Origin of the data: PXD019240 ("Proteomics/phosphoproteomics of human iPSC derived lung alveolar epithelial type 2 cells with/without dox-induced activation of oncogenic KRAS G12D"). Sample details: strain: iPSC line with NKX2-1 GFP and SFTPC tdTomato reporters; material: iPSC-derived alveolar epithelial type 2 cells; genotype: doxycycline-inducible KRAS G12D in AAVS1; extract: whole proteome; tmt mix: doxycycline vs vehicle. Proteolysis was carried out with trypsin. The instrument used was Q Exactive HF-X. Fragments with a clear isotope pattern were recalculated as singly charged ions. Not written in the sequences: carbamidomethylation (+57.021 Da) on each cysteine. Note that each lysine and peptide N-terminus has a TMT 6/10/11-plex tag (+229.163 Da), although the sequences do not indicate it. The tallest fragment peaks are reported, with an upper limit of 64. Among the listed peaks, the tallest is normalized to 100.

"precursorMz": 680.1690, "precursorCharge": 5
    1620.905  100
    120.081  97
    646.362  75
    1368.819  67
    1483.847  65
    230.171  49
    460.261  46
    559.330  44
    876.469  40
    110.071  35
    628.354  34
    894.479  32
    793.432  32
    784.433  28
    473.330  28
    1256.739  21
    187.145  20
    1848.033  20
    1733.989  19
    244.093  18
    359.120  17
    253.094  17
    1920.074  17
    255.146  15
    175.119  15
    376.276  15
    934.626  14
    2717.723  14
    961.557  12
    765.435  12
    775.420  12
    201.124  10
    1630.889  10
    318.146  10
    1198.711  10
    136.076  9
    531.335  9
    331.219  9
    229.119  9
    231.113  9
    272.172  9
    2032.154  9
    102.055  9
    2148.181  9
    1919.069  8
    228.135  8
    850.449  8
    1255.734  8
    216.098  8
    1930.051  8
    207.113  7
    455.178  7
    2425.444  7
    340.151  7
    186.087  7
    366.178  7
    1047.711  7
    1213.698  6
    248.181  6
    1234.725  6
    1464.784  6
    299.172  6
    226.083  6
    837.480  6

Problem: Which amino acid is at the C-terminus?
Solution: The residue is arginine (R).

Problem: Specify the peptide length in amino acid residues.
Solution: Residues: 28.

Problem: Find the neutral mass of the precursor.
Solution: That works out to 3395.809 Da: (m/z − 1.00728) × 5.

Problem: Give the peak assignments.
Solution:
imm. E 102.055
imm. H 110.071
imm. F 120.081
y1 175.119
internal-AN 186.087
internal-EV-CO 201.124
y4-NH3²⁺ 207.113
internal-NE-CO 216.098
internal-NE-H2O 226.083
internal-LN 228.135
internal-EV 229.119
cleaved tag 230.171
internal-NE 244.093
internal-HD 253.094
y2-NH3 255.146
y2 272.172
internal-LAN 299.172
b1 331.219
internal-NED 359.120
internal-IHD 366.178
b2 460.261
a3 531.335
b3 559.330
b4-H2O 628.354
b4 646.362
a5 765.435
b5-H2O 775.420
y8 784.433
b5 793.432
b6-H2O 876.469
b6 894.479
y10 1198.711
y11 1255.734
y12 1368.819
y13 1483.847
y14 1620.905
y15 1733.989
y16 1848.033
y17 1919.069
y17+i 1920.074
y18 2032.154

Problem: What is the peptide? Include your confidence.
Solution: TEVSFTLNEDLANIHDIGGKPASVSAPR
How sure: confident
Other possibilities: none found

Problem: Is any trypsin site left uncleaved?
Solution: None present.

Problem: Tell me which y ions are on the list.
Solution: y1, y2, y8, y10, y11, y12, y13, y14, y15, y16, y17 and y18.